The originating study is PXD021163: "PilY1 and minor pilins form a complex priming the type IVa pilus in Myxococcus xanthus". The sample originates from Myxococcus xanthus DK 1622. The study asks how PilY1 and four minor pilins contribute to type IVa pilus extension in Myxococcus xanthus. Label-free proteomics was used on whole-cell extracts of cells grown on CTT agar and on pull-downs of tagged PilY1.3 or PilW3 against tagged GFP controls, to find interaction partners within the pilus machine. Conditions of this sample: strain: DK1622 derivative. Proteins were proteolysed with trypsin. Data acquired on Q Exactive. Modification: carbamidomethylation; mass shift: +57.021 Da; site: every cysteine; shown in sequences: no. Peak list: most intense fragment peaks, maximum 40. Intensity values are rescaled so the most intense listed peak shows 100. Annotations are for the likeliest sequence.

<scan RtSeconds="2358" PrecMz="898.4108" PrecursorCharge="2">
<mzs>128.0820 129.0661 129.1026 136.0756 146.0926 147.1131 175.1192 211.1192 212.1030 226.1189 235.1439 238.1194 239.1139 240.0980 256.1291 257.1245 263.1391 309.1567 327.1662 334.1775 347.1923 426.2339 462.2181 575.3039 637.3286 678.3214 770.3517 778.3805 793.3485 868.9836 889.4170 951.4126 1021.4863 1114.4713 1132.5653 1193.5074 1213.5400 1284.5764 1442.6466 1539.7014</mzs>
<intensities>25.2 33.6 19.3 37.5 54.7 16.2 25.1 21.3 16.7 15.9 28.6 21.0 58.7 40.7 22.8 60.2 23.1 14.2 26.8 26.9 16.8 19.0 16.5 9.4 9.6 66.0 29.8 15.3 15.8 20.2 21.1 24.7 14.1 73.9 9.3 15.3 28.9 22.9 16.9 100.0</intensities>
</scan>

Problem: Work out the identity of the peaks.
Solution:
147.1131	y1 +K
347.1923	y3 +AE
462.2181	y4 +D
575.3039	y5 +L
951.4126	y8 +CTD
1114.4713	y9 +Y
1213.5400	y10 +V
1284.5764	y11 +A
1442.6466	y13 +GT
1539.7014	y14 +P
770.3517	y14++
257.1245	b2 +QQ
129.1026	y1-H2O
239.1139	b2-H2O
240.0980	b2-NH3
226.1189	QP internal
235.1439	VY-CO internal
238.1194	PGT-H2O internal
256.1291	PGT internal
263.1391	VY internal
327.1662	PGTA internal
334.1775	AVY internal
426.2339	PGTAV internal
136.0756	Y immonium

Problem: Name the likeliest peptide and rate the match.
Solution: QQPGTAVYCTDLDAEK (secure)

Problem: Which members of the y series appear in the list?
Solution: y1, y3, y4, y5, y8, y9, y10, y11, y13 and y14.

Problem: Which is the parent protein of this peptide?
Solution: NADP oxidoreductase, coenzyme F420-dependent (MXAN_2180, Q1DAC0), residues 186 to 201.

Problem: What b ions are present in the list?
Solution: b2.